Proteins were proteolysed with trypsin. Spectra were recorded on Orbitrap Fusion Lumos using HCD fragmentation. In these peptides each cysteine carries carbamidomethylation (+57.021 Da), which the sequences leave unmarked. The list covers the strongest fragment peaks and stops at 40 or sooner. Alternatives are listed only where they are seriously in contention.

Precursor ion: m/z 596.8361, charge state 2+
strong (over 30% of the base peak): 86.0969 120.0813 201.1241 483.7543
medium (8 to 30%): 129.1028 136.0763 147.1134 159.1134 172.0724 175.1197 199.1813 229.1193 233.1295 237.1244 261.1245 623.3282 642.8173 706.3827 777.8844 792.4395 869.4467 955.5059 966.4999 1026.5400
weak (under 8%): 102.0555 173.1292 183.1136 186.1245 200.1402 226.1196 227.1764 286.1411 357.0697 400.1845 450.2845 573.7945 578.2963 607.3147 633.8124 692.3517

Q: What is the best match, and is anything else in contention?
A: LLPYVTDLMK
Certainty: 0.99
Other contenders: none close

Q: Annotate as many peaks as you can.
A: 483.7543 = y8++; 86.0969 = immonium L/I; 199.1813 = a2; 136.0763 = immonium Y; 966.4999 = y8; 706.3827 = y6; 129.1028 = y1-H2O; 869.4467 = y7; 261.1245 = y2-NH3; 147.1134 = y1; 607.3147 = y5; 227.1764 = b2

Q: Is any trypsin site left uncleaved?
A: Zero.